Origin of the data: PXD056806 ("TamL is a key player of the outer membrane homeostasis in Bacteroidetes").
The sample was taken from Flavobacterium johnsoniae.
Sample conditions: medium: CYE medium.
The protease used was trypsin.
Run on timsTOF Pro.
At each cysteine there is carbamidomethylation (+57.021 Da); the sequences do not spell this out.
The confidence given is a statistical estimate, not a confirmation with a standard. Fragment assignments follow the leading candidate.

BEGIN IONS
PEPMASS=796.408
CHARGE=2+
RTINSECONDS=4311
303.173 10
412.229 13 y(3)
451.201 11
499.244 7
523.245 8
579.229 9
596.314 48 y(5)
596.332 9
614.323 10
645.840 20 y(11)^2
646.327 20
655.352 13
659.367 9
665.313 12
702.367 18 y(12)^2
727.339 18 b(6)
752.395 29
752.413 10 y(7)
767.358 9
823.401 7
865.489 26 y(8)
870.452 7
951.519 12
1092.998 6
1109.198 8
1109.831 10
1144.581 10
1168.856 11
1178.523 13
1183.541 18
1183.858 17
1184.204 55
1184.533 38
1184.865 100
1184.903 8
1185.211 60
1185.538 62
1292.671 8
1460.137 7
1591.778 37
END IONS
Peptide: TSIFDYIGVPSHQK (prob. 0.90)
Mods: none | Calculated mass: 1590.8042 Da | Matched intensity: 19% | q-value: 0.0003 | Protein match: Glycosidase (SAMN05444388_105341, A0A1M5PF01) | Species: Flavobacterium johnsoniae | Precursor neutral mass: 1590.801 Da | Stretches of unproven order: T1-S2, F4-Y6, G8-V9, P10-S11, H12-K14